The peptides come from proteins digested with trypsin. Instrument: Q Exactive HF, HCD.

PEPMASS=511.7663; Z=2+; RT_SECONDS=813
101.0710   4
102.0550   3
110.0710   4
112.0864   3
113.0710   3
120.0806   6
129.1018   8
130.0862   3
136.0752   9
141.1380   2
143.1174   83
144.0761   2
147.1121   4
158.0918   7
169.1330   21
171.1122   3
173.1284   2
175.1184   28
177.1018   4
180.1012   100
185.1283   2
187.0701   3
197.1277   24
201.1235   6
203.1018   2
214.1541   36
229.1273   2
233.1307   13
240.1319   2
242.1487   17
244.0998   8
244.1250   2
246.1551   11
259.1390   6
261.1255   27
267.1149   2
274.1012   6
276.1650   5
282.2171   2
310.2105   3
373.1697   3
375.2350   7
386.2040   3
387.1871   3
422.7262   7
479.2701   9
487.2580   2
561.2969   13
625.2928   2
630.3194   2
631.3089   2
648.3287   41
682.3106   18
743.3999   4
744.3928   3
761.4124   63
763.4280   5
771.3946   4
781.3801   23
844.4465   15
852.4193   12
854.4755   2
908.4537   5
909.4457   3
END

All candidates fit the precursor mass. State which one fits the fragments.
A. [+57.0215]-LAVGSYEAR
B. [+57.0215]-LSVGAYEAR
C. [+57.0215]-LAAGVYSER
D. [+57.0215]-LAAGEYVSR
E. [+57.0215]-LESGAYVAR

A ([+57.0215]-LAVGSYEAR). How many b and y ions match? 9 for A, 5 for B, 5 for C, 5 for D and 5 for E.

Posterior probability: 90%
Assigned peaks: 175.1184 y1 +R | 246.1551 y2 +A | 625.2928 y5 +SYE | 682.3106 y6 +G | 781.3801 y7 +V | 852.4193 y8 +A | 171.1122 b1 +[+57.0215]-L | 242.1487 b2 +A | 648.3287 b6 | 158.0918 y1-17 | 229.1273 y2-17 | 630.3194 b6-18 | 143.1174 a1 | 214.1541 a2 | 102.0550 imm E | 112.0864 imm R-17 | 136.0752 imm Y